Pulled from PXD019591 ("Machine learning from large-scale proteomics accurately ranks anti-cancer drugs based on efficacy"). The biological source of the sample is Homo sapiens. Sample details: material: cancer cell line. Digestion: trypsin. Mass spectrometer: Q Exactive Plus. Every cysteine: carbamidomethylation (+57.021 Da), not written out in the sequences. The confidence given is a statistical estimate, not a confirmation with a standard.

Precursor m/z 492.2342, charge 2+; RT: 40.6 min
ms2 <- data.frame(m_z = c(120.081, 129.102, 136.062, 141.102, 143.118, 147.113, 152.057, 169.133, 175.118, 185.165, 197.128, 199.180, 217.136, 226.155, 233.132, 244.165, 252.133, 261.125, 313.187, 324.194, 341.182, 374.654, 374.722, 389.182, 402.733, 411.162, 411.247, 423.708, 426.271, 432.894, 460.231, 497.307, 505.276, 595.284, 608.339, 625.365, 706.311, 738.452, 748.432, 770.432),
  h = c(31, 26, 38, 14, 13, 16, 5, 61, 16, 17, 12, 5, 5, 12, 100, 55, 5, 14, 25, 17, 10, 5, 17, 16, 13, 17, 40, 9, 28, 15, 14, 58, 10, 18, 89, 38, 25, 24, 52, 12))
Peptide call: M(ox)LQAIS(ph)PK - 0.75 or M(ox)LQALS(ph)PK - 0.25
Mass alone cannot separate the I and L versions.
Fragment annotation under the best match:
y1-H2O+: 129.102
y1+: 147.113
b2-CH4SO+: 197.128
y2-H2O+: 226.155
a2+: 233.132
y2+: 244.165
b2+: 261.125
y3-H3PO4+: 313.187
b3+: 389.182
y3+: 411.162
y4-H3PO4+: 426.271
precursor-CH4SO++: 460.231
y5-H3PO4+: 497.307
y5+: 595.284
y6-H3PO4+: 625.365
y6-NH3+: 706.311
y7-H3PO4+: 738.452